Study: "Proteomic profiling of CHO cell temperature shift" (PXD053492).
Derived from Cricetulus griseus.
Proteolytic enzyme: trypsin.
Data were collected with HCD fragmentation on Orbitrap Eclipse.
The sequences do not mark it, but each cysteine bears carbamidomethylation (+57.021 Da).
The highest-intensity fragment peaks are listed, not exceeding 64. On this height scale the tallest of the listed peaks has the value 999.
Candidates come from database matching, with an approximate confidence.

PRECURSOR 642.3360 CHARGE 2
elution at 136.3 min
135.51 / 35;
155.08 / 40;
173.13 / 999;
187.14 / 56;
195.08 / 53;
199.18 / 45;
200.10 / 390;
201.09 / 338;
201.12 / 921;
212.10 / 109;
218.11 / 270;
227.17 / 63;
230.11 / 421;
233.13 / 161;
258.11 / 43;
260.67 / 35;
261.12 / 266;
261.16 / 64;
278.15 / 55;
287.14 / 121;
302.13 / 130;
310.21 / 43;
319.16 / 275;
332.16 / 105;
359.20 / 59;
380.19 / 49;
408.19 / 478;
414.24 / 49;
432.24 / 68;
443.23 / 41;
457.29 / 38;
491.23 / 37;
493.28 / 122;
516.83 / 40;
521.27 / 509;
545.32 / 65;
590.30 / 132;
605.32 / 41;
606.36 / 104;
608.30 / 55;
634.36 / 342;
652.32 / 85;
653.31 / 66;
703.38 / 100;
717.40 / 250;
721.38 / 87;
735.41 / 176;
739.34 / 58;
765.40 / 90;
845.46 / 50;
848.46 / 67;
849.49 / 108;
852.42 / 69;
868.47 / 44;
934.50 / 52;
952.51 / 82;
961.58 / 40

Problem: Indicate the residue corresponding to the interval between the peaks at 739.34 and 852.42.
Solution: A gap of 113.08 fits leucine or isoleucine (L/I), residue mass 113.08.

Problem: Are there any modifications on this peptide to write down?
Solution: No, nothing to report.

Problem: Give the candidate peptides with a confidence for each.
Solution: SLMPYFLLTQA
Posterior probability: 99%

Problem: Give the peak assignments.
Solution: [(218.11, "y(2)"), (319.16, "y(3)"), (432.24, "y(4)"), (545.32, "y(5)"), (952.51, "y(8)"), (201.12, "b(2)"), (332.16, "b(3)"), (739.34, "b(6)"), (852.42, "b(7)"), (200.10, "y(2)-H2O"), (201.09, "y(2)-NH3"), (302.13, "y(3)-NH3"), (414.24, "y(4)-H2O"), (934.50, "y(8)-H2O"), (173.13, "a(2)"), (199.18, "int. LL-CO"), (212.10, "int. TQ-H2O"), (227.17, "int. LL"), (230.11, "int. TQ"), (233.13, "int. PY-CO"), (261.12, "int. PY"), (408.19, "int. PYF"), (521.27, "int. PYFL"), (634.36, "int. PYFLL")]

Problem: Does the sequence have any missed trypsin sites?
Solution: There are none.